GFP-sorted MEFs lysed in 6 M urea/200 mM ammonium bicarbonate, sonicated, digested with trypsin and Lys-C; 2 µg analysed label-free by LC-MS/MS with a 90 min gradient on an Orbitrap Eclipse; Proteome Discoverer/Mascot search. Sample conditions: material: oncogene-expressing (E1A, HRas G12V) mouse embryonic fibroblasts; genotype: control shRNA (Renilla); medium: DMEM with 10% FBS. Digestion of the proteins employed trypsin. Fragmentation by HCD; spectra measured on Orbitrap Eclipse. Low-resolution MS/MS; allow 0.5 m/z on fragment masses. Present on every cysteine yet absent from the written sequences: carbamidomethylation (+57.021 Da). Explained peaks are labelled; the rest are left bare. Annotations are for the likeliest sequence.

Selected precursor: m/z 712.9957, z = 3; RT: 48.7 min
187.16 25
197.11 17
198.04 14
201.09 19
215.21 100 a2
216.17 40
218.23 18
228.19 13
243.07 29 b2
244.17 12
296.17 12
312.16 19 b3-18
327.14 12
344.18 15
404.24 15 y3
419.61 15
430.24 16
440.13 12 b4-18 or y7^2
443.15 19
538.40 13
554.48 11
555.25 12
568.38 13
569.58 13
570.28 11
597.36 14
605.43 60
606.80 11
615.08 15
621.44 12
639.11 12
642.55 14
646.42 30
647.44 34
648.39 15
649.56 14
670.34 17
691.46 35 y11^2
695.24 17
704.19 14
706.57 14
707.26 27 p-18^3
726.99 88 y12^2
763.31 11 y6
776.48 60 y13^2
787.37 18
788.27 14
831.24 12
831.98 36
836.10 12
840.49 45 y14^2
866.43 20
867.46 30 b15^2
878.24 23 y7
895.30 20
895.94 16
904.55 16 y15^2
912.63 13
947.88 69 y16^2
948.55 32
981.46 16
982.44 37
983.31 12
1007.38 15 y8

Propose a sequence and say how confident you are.
EISQQVASWTEDDEDTRK
Estimated confidence: very strong, 99%
Next best: -